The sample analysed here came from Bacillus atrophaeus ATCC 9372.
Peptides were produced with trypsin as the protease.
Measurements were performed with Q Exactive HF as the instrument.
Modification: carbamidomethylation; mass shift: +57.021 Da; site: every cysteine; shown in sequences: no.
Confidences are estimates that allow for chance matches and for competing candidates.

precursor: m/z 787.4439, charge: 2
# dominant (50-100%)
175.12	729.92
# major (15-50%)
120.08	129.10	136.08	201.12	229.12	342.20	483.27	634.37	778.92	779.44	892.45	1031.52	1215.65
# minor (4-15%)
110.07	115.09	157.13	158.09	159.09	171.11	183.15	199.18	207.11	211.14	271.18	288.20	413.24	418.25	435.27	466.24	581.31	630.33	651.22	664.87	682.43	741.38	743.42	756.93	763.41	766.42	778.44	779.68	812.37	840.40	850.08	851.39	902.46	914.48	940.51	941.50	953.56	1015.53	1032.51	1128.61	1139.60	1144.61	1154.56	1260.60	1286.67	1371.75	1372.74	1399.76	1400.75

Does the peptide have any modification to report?
Nope.

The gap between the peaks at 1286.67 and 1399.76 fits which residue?
The residue mass of leucine or isoleucine (L/I) is 113.08, which matches the gap of 113.09.

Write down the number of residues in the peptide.
13 residues long.

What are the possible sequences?
  DLLALREEAQFIR | good

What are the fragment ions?
175.12 is y1 | 288.20 is y2 | 435.27 is y3 | 634.37 is y5 | 763.41 is y6 | 892.45 is y7 | 729.92 is y12^2 | 229.12 is b2 | 342.20 is b3 | 413.24 is b4 | 682.43 is b6 | 940.51 is b8 | 1139.60 is b10 | 1286.67 is b11 | 1399.76 is b12 | 158.09 is y1-NH3 | 271.18 is y2-NH3 | 418.25 is y3-NH3 | 1031.52 is y8-NH3 | 1144.61 is y9-NH3 | 1215.65 is y10-NH3 | 664.87 is y11-NH3^2 | 201.12 is a2 | 778.44 is prec-H2O^2 | 778.92 is prec-NH3^2 | 120.08 is immonium F

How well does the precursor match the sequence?
The calculated m/z equals 787.4385; accordingly, the error equals +6.9 ppm.

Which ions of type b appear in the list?
b2, b3, b4, b6, b8, b10, b11 and b12.

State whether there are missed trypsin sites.
1 altogether: after R6.

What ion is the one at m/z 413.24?
Ion b4 is the peak at m/z 413.24: the first 4 residues (DLLA), charge 1+.